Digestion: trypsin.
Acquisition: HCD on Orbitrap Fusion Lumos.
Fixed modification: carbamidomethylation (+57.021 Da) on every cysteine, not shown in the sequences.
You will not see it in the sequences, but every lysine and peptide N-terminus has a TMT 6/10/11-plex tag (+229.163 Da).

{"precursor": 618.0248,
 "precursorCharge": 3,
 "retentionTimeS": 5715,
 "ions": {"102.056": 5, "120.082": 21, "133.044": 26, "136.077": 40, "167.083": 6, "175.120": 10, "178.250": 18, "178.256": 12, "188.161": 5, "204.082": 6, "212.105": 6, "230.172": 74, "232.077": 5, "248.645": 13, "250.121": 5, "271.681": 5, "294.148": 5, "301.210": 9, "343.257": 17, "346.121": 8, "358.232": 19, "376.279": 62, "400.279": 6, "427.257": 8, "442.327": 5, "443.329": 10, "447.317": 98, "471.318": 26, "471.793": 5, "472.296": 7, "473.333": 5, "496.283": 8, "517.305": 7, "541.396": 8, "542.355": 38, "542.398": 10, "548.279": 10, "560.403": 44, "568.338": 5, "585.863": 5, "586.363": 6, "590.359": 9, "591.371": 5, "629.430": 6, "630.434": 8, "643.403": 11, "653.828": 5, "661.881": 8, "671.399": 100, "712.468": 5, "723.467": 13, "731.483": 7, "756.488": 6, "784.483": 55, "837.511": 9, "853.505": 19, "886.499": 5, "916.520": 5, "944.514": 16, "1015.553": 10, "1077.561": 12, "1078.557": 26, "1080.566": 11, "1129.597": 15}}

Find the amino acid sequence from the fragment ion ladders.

The 3+ precursor ion, m/z 618.0248, has neutral mass 1851.053 Da.

y series read C-terminus first; origin at water plus a proton (19.018):
y1 376.279: +357.261 = K(+229.16)
y2 447.317: +71.038 = A
y3 560.403: +113.086 = L/I
y4 723.467: +163.064 = Y
y5 837.511: +114.044 = N
MH+ - last y ion: 1014.55 = a gap of unknown composition

b ladder from the N-terminus, baseline proton = 1.007:
b1 358.232: +357.225 = Q with the terminal +229.16
b2 471.318: +113.086 = L/I
b3 542.355: +71.037 = A
b4 671.399: +129.044 = E
b5 784.483: +113.084 = L/I
b6 944.514: +160.031 = C(+57.02)
b7 1015.553: +71.039 = A
b8 1129.597: +114.044 = N

So the match is QLAELCANYLAK, and its mass works out to 1851.033 Da. The ladders do not distinguish L from I.

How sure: 0.99
Peak assignments: 671.399 (b4); 447.317 (y2); 230.172 (cleaved tag); 376.279 (y1); 784.483 (b5); 560.403 (y3); 136.077 (Y immonium); 542.355 (b3); 133.044 (C(cam) immonium); 471.318 (b2); 358.232 (b1); 944.514 (b6); 1129.597 (b8); 723.467 (y4); 643.403 (a4); 1015.553 (b7); 837.511 (y5); 346.121 (internal CAN); 427.257 (internal LAEL); 756.488 (a5); 204.082 (internal CA-CO); 102.056 (E immonium); 916.520 (a6); 232.077 (internal CA)